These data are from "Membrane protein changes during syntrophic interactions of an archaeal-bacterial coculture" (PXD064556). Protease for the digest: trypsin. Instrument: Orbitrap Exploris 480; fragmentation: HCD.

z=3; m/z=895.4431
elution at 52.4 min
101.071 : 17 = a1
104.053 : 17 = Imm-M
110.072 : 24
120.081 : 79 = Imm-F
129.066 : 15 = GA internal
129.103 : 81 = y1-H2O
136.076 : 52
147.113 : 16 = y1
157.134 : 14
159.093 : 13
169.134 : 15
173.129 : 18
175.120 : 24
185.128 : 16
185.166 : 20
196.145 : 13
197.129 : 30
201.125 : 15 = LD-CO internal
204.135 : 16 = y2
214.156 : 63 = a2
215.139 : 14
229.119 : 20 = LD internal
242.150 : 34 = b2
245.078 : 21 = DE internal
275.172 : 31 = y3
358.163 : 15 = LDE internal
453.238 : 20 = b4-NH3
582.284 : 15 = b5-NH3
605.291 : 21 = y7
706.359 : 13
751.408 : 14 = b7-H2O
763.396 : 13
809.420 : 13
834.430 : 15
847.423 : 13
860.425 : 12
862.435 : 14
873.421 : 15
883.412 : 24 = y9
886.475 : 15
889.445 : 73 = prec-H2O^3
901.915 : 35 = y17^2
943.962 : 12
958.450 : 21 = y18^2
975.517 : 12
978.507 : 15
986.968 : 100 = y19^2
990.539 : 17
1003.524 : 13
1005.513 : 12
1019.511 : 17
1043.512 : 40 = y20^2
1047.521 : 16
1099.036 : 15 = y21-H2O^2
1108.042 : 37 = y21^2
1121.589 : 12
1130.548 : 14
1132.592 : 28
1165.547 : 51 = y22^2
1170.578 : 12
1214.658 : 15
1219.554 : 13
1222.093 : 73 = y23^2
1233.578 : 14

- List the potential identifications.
  1) QILDELGIGGERLEMFFMSGADAGK [99%]

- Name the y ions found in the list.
  y1, y2, y3, y7, y9, y17, y18, y19, y20, y21, y22 and y23.

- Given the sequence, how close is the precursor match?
  That is an error of +3.3 ppm, since the calculated m/z is 895.4401.

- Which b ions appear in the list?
  b2.